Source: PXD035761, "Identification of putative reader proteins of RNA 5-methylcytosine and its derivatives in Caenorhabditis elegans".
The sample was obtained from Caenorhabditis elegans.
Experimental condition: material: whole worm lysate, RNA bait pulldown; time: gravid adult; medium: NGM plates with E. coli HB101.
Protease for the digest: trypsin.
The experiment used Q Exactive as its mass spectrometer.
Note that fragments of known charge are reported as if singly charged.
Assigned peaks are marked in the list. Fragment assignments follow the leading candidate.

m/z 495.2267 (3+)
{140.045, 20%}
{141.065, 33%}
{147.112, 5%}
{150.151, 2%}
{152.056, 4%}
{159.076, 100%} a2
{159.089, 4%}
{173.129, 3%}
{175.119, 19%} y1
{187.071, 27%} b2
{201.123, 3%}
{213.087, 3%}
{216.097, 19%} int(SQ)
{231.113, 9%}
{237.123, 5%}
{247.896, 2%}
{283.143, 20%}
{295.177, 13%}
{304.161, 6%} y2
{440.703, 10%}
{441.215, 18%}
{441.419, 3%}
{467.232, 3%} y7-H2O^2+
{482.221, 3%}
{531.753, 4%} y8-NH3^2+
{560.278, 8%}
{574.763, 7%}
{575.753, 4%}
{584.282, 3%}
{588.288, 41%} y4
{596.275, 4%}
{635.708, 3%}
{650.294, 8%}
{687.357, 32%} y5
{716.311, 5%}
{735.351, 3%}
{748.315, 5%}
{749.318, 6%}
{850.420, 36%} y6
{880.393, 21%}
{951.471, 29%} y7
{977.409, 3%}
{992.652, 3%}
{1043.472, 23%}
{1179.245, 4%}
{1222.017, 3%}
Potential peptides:
1. DAMSQTYVFHER	very strong, 99%
Matched intensity: 53%
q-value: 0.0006
Neutral mass: 1482.658 Da
Stretches of unproven order: D1-A2, M3-Q5, F9-H10